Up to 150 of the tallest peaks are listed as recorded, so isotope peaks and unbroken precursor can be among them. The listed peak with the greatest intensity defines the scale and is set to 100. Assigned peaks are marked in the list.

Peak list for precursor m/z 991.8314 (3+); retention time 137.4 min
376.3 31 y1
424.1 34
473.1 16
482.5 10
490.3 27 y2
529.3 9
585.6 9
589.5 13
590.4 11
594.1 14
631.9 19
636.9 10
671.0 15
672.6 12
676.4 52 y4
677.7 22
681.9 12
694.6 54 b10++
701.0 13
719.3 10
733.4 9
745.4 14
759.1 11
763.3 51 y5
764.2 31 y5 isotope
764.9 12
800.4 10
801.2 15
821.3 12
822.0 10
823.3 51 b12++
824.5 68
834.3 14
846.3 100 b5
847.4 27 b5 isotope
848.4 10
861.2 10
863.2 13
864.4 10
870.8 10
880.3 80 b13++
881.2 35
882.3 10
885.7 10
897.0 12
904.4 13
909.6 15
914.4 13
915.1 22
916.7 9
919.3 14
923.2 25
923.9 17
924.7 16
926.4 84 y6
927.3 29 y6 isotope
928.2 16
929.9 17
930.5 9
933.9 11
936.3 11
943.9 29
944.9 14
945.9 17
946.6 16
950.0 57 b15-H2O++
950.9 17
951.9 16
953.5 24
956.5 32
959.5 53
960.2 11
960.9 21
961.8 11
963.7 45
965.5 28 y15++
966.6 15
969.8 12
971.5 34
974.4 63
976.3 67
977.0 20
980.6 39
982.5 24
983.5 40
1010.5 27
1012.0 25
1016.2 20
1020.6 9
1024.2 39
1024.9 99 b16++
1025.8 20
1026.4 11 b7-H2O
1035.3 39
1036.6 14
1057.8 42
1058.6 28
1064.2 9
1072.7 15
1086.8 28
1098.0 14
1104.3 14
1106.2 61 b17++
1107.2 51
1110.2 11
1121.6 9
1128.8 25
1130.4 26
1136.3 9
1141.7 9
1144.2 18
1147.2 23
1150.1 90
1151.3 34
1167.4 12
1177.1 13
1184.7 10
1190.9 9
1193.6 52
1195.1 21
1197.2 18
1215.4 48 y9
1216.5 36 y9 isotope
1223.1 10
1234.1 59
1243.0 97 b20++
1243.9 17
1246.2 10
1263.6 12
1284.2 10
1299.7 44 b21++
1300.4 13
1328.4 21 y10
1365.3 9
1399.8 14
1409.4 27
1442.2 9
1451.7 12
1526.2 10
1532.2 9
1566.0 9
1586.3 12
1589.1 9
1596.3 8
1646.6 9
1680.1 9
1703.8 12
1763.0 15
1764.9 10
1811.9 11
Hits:
1. [+229.1629]-SREEDPTLTEEEISAMYSSVNK[+229.1629] - 99%
Error: +1.1 ppm; Share of listed intensity explained: 31%; Bonds covered: 10 of 21; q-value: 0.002; Precursor neutral mass: 2972.472 Da

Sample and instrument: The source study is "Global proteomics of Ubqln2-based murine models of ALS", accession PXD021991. The study's record names Homo sapiens and Mus musculus. Recorded for this sample: material: hippocampus; tmt channels: Ubqln2 knockout and wild type littermates mixed; method: TMT10-plex SPS-MS3, Orbitrap Fusion; fraction: 8. Peptides were produced with trypsin as the protease. Fragmentation was done with CID. Expect fragment mass errors of up to 0.5 m/z.